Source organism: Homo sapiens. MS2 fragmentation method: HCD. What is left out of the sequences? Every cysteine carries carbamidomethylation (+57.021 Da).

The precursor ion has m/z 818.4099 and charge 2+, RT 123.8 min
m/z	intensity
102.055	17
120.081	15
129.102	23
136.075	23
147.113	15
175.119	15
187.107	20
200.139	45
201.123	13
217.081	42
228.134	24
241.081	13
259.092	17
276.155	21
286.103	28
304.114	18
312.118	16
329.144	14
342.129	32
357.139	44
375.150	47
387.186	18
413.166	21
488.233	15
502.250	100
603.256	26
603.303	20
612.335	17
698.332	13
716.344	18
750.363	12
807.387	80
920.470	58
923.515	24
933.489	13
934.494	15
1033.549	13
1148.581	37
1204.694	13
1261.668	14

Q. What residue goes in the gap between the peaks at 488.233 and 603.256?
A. The interval measures 115.023 and matches aspartate (D), residue mass 115.027.

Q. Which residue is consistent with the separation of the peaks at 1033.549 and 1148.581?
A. Gap of 115.032 observed, consistent with residue mass 115.027 for aspartate (D).

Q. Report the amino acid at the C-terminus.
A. K = lysine.

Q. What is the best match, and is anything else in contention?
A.
1) TDSAIDILGFTPEEK - almost certain

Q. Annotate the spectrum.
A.
m/z 102.055: imm E
m/z 120.081: imm F
m/z 129.102: y1-H2O
m/z 147.113: y1
m/z 217.081: b2
m/z 241.081: internal EE-H2O
m/z 259.092: internal EE
m/z 276.155: y2
m/z 286.103: b3-H2O
m/z 304.114: b3
m/z 357.139: b4-H2O
m/z 375.150: b4
m/z 387.186: y3-H2O
m/z 488.233: b5
m/z 502.250: y4
m/z 603.256: b6
m/z 603.303: y5
m/z 698.332: b7-H2O
m/z 716.344: b7
m/z 750.363: y6
m/z 807.387: y7
m/z 920.470: y8
m/z 1033.549: y9
m/z 1148.581: y10
m/z 1261.668: y11

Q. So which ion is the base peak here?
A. m/z 502.250 is labelled y4, which refers to the last 4 residues (PEEK), charge 1+.